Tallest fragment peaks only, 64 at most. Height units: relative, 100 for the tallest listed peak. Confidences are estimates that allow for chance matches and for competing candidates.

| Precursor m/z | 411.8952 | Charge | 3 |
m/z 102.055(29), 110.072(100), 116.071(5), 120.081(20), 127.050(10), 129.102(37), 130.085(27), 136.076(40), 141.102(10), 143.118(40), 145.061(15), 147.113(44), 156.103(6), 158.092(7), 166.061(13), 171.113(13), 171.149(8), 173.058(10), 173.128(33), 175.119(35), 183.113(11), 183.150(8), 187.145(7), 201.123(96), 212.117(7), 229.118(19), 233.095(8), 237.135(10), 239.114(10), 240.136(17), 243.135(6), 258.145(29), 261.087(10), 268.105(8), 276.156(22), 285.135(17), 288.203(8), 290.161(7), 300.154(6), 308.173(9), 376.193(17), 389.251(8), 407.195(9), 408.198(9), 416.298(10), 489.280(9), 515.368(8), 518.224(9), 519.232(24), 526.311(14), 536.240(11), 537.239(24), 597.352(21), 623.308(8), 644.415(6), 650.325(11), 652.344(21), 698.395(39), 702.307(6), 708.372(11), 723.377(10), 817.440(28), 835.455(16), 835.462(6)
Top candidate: DLAVHTAHTLR
Reliability: high, 99%
Mods: none; Molecular formula: C53H88N18O16; Error: +1.0 ppm; Explained intensity: 36%; Bonds covered: 9 of 10; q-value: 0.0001; Protein match: Alanyl-tRNA editing protein Aarsd1 (Aarsd1, Q5XI97); Order taken from the database: D1-L2
Peak annotations: 110.072 -> H immonium; 158.092 -> y1-NH3; 175.119 -> y1; 201.123 -> a2; 229.118 -> b2; 288.203 -> y2; 300.154 -> b3; 308.173 -> internal AVH; 389.251 -> y3; 526.311 -> y4; 597.352 -> y5; 698.395 -> y6; 708.372 -> b7; 817.440 -> y7-H2O; 835.455 -> y7

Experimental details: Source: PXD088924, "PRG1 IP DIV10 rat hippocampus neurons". Organism: Rattus norvegicus. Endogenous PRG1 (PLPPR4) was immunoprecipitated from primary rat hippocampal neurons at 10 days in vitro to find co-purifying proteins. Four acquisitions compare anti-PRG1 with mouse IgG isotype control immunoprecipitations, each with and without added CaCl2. The sample: material: primary hippocampal neurons, immunoprecipitate; time: 10 days in vitro. The enzyme used for digestion was trypsin. Mass spectrometer: Q Exactive HF-X. Fragment peaks have been charge-reduced to 1+ wherever their charge could be determined.